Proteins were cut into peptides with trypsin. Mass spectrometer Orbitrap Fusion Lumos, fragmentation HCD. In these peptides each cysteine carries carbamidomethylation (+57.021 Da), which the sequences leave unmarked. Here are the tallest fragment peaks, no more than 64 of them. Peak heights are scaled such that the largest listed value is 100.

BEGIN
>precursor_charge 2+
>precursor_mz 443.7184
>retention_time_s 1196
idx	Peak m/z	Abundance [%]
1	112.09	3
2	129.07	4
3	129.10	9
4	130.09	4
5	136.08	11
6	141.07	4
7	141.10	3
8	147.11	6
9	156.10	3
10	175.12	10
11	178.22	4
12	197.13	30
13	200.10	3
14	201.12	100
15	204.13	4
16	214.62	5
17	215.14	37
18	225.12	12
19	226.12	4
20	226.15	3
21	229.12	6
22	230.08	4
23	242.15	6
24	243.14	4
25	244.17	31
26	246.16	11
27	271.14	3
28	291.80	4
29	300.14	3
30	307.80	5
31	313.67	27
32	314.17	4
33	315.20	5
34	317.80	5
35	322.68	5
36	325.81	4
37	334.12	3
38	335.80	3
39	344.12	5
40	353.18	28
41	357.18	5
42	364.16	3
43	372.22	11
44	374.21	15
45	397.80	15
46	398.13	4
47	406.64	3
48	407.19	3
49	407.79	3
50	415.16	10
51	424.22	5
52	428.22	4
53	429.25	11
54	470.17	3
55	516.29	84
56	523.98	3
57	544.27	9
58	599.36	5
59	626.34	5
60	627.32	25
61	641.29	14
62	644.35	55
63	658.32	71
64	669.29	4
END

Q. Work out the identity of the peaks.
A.
y1 147.11
y2 244.17
y3 315.20
y4 429.25
y5 544.27
y6 658.32
b2 229.12
y1-H2O 129.10
y1-NH3 130.09
y2-H2O 226.15
y6-NH3 641.29
a2 201.12
int NDN 344.12
int NDNA 415.16

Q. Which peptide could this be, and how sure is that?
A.
#1 DINDNAPK [near certain]

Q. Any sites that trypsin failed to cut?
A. Zero.